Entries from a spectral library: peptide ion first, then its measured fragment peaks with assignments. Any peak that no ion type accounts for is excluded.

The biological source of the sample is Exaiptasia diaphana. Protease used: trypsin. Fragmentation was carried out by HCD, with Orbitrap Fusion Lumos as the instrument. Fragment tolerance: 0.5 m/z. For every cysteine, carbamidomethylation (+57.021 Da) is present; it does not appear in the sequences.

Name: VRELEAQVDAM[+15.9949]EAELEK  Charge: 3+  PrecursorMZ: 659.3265
147.16 = 42 y1;
258.20 = 29 y2-H2O;
547.34 = 25 b10-H2O++;
589.40 = 28 y5;
627.44 = 76 b5;
628.34 = 36 b5 13C;
698.48 = 57 b6;
718.48 = 37 y6;
798.47 = 25 a7;
826.49 = 100 b7;
827.49 = 42 b7 13C;
865.47 = 28 y7;
936.50 = 26 y8;
1040.60 = 25 b9;
1051.52 = 49 y9;
1052.55 = 25 y9 13C
Probability correct: 0.99

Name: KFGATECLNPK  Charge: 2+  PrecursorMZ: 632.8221
120.11 = 10 imm(F);
129.18 = 100 y1-H2O;
147.12 = 17 y1;
226.17 = 14 y2-H2O;
244.21 = 40 y2;
258.14 = 7 b2-H2O;
276.27 = 11 b2;
315.20 = 7 b3-H2O;
333.29 = 7 b3;
341.24 = 8 y3-NH3;
358.27 = 12 y3;
614.35 = 7 y5-NH3;
623.68 = 11 p-H2O++;
861.47 = 15 y7;
862.51 = 7 y7 13C;
907.51 = 8 b8;
932.53 = 8 y8;
989.51 = 41 y9;
990.53 = 22 y9 13C;
1004.55 = 7 b9-NH3;
1021.56 = 15 b9;
1022.57 = 11 b9 13C;
1136.64 = 23 y10
Probability correct: 0.99

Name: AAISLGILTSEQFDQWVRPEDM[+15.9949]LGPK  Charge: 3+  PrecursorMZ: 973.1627
120.13 = 56 imm(F);
143.12 = 100 b2;
244.13 = 42 y2;
284.20 = 36 y3-NH3;
301.30 = 53 y3;
325.19 = 62 b4-H2O;
343.17 = 94 b4;
495.39 = 40 b6-H2O;
513.40 = 39 b6;
736.56 = 33 y12++;
902.34 = 37 y8;
1008.74 = 41 b18++;
1039.70 = 58 y17++;
1058.66 = 87 y9;
1059.60 = 44 y9 13C;
1090.37 = 91 y18++;
1146.91 = 98 y19++;
1203.42 = 46 y20++;
1231.87 = 85 y21++
Probability correct: 0.99